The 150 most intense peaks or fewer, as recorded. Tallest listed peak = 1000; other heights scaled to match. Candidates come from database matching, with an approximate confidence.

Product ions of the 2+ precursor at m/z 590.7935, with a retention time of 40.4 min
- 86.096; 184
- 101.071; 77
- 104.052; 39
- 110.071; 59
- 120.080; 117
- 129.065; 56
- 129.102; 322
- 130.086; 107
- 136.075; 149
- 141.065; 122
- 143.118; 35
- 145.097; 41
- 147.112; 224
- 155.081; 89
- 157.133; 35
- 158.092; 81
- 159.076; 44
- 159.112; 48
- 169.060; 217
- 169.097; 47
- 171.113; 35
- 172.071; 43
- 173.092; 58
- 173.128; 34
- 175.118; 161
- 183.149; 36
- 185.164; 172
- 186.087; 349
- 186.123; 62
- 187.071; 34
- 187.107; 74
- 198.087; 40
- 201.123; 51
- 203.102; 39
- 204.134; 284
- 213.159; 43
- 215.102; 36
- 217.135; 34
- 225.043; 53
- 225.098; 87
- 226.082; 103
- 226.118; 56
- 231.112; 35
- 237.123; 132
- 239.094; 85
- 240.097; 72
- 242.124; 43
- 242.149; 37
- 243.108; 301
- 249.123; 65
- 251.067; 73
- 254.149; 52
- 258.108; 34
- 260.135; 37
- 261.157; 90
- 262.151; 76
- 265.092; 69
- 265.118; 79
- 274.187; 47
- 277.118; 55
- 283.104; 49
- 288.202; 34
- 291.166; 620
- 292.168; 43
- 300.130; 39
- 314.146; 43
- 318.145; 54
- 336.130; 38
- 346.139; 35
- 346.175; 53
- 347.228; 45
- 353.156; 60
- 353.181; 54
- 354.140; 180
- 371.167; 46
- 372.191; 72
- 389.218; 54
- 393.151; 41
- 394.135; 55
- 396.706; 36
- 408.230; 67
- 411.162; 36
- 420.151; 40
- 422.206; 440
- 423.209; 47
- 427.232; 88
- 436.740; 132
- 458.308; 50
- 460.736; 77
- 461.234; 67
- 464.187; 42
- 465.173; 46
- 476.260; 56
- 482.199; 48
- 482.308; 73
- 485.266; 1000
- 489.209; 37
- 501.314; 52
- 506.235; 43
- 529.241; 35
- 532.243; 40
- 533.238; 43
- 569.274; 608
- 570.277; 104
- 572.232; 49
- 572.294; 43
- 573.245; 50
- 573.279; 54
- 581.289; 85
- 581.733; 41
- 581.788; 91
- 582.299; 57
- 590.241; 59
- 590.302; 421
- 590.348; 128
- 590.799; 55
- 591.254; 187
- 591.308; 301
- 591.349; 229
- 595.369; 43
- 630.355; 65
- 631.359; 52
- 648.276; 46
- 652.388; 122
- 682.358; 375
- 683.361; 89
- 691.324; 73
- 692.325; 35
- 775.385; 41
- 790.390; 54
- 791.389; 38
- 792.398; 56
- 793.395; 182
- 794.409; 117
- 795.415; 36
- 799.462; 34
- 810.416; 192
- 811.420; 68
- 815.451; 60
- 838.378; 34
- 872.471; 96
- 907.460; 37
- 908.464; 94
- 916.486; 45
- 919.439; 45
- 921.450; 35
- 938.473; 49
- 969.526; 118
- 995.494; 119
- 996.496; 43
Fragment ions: y1 +K 147.112, y2 +G 204.134, y3 +S 291.166, y4 +M 422.206, y5 +F 569.274, y6 +L 682.358, y7 +Q 810.416, y8 +Q 938.473, y9 +G 995.494, b2 +AN 186.087, b3 +G 243.108, b4 +Q 371.167, y1-H2O 129.102, y1-NH3 130.086, y2-H2O 186.123, y2-NH3 187.107, y7-H2O 792.398, y7-NH3 793.395, y7-H2O^2 396.706, y8-NH3 921.450, y8-H2O^2 460.736, b2-NH3 169.060, b3-H2O 225.098, b3-NH3 226.082, b4-H2O 353.156, b4-NH3 354.140, b5-NH3 482.199, a2 158.092, precursor-H2O^2 581.788, internal NG 172.071, internal QL 242.149, internal LF 261.157, internal NGQ 300.130, internal GQQ 314.146, internal QLF 389.218, internal GQQL 427.232, imm L/I 86.096, imm Q 101.071, imm M 104.052, imm F 120.080, y3 M+1 292.168, y4 M+1 423.209, y8-H2O^2 M+1 461.234, y5 M+1 570.277, y6 M+1 683.361, y7 M+1 811.420, y9 M+1 996.496
Proposed peptide: ANGQQLFMSGK (99%)
Molecular formula: C50H81N15O16S
Calculated mass: 1179.5706 Da
Precursor mass error: +1.5 ppm
Matched intensity: 46%
Order not shown by the fragments: A1-N2

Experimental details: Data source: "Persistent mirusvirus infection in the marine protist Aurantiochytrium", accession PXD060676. Experimental condition: organism: Aurantiochytrium limacinum; strain: ATCC MYA-1381. Cleavage enzyme: trypsin. Data were collected with HCD fragmentation on Orbitrap Fusion Lumos.